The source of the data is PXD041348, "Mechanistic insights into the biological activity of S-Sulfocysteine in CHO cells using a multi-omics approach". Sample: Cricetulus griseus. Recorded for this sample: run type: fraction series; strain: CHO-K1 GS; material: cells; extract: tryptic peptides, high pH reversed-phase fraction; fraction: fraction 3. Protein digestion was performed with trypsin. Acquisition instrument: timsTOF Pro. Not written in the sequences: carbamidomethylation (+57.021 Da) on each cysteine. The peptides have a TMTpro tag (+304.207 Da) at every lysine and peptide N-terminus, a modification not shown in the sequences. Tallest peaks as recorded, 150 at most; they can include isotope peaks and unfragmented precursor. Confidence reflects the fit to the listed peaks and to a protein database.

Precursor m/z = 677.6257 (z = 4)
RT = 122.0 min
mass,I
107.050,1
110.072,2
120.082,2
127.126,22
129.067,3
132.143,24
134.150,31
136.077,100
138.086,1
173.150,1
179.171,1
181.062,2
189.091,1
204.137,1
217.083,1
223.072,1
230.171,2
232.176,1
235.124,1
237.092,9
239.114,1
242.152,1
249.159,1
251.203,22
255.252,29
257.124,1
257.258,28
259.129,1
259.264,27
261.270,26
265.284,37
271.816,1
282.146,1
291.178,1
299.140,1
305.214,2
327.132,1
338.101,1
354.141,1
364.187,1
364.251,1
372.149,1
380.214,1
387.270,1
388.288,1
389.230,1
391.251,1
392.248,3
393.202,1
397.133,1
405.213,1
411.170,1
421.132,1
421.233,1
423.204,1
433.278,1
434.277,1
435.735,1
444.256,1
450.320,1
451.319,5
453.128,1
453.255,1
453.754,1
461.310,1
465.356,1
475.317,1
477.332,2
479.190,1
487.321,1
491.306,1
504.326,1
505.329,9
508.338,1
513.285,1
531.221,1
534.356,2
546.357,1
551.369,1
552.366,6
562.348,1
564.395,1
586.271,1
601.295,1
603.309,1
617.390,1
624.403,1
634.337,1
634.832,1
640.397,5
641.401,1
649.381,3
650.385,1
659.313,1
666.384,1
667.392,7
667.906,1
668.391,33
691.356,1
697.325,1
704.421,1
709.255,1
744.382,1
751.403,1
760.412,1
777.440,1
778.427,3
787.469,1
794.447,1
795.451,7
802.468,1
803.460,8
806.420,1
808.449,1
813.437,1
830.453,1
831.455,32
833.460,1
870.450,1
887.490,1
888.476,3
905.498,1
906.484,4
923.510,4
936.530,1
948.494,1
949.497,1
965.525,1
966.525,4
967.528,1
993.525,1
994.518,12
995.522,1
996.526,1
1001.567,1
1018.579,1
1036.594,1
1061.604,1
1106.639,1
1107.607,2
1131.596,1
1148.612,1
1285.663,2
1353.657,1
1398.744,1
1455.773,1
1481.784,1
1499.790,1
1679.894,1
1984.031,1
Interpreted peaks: 110.072 -> H immonium; 120.082 -> F immonium; 127.126 -> reporter ion; 132.143 -> reporter ion; 134.150 -> reporter ion; 305.214 -> intact tag; 433.278 -> b1; 434.277 -> b1 M+1; 451.319 -> y1; 546.357 -> b2; 564.395 -> y2; 617.390 -> b3; 634.337 -> b9-H2O 2+; 634.832 -> b9-NH3 2+; 691.356 -> b10-NH3 2+; 704.421 -> b4; 833.460 -> b5; 948.494 -> b6; 949.497 -> b6 M+1; 993.525 -> y15-H2O 2+; 1131.596 -> b8-NH3; 1148.612 -> b8; 1285.663 -> b9; 1398.744 -> b10; 1481.784 -> b11-H2O; 1499.790 -> b11; 1679.894 -> b13-H2O
Best hit: QLASEDISHITPTQGFNIK (tentative)
Measured neutral mass: 2706.474 Da